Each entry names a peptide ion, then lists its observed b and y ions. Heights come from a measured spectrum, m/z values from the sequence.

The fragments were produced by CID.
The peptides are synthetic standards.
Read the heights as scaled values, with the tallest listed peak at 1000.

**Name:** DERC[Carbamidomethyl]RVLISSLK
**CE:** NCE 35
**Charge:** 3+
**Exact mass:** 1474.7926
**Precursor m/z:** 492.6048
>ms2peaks
m=147.11 i=64 "y1", m=174.12 i=2 "y3(2+)", m=201.09 i=27 "b3(2+)", m=245.08 i=17 "b2", m=260.20 i=23 "y2", m=274.18 i=7 "y5(2+)", m=281.11 i=4 "b4(2+)", m=347.23 i=18 "y3",
m=359.16 i=86 "b5(2+)", m=380.25 i=13 "y7(2+)", m=401.18 i=33 "b3", m=408.69 i=28 "b6(2+)", m=434.26 i=67 "y4", m=458.30 i=44 "y8(2+)", m=465.23 i=121 "b7(2+)", m=521.78 i=27 "b8(2+)",
m=538.32 i=49 "y9(2+)", m=547.34 i=62 "y5", m=561.21 i=22 "b4", m=565.29 i=93 "b9(2+)", m=608.81 i=449 "b10(2+)", m=616.37 i=68 "y10(2+)", m=660.43 i=46 "y6", m=665.35 i=1000 "b11(2+)",
m=717.31 i=8 "b5", m=759.50 i=38 "y7", m=816.38 i=3 "b6", m=915.60 i=1 "y8", m=929.46 i=3 "b7", m=1042.55 i=1 "b8", m=1129.58 i=1 "b9", m=1216.61 i=2 "b10",
m=1231.73 i=1 "y10"

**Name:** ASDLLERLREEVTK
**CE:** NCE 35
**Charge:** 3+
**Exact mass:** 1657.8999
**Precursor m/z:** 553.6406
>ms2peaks
m=159.08 i=3 "b2", m=238.64 i=1 "y4(2+)", m=248.16 i=30 "y2", m=274.10 i=25 "b3", m=303.16 i=2 "y5(2+)", m=347.23 i=40 "y3", m=381.21 i=2 "y6(2+)", m=387.19 i=11 "b4",
m=393.21 i=1 "b7(2+)", m=437.75 i=10 "y7(2+)", m=449.75 i=1 "b8(2+)", m=476.27 i=20 "y4", m=500.27 i=11 "b5", m=515.80 i=236 "y8(2+)", m=527.80 i=42 "b9(2+)", m=580.33 i=22 "y9(2+)",
m=592.33 i=51 "b10(2+)", m=605.31 i=12 "y5", m=629.31 i=86 "b6", m=636.87 i=46 "y10(2+)", m=656.85 i=330 "b11(2+)", m=693.41 i=152 "y11(2+)", m=706.38 i=235 "b12(2+)", m=750.92 i=191 "y12(2+)",
m=756.90 i=1000 "b13(2+)", m=761.42 i=1 "y6", m=785.42 i=116 "b7", m=794.44 i=129 "y13(2+)", m=874.50 i=3 "y7", m=898.50 i=4 "b8", m=1054.60 i=1 "b9", m=1183.64 i=1 "b10",
m=1312.69 i=1 "b11"

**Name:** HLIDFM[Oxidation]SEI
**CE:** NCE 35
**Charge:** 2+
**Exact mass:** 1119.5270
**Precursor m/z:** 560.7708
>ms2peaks
m=240.13 i=5 "b4(2+)", m=251.15 i=22 "b2", m=261.14 i=36 "y2", m=348.18 i=132 "y3", m=364.23 i=88 "b3", m=387.19 i=142 "b6(2+)", m=479.26 i=64 "b4", m=495.21 i=1000 "y4",
m=495.22 i=1000 "b8(2+)", m=626.33 i=108 "b5", m=642.28 i=39 "y5", m=757.31 i=66 "y6", m=773.37 i=492 "b6", m=860.40 i=195 "b7", m=870.39 i=10 "y7", m=989.44 i=717 "b8"

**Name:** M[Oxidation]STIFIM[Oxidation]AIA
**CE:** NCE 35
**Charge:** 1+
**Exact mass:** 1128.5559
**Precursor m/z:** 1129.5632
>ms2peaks
m=336.12 i=1 "b3", m=421.21 i=9 "y4", m=449.21 i=5 "b4", m=534.30 i=31 "y5", m=596.27 i=28 "b5", m=681.36 i=51 "y6", m=709.36 i=86 "b6", m=794.45 i=15 "y7",
m=856.39 i=77 "b7", m=895.50 i=14 "y8", m=927.43 i=378 "b8", m=982.53 i=1 "y9", m=1040.52 i=1000 "b9"

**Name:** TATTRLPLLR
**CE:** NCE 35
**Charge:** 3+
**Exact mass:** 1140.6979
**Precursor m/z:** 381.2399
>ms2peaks
m=173.09 i=141 "b2", m=175.12 i=4 "y1", m=201.15 i=1 "y3(2+)", m=249.67 i=44 "y4(2+)", m=266.15 i=7 "b5(2+)", m=274.14 i=9 "b3", m=288.20 i=13 "y2", m=306.22 i=4 "y5(2+)",
m=322.69 i=49 "b6(2+)", m=371.22 i=10 "b7(2+)", m=375.19 i=692 "b4", m=384.27 i=3 "y6(2+)", m=401.29 i=14 "y3", m=427.76 i=4 "b8(2+)", m=434.79 i=95 "y7(2+)", m=485.31 i=1000 "y8(2+)",
m=498.34 i=77 "y4", m=520.83 i=79 "y9(2+)", m=531.29 i=20 "b5", m=611.42 i=2 "y5", m=644.37 i=8 "b6", m=741.43 i=1 "b7", m=854.51 i=1 "b8"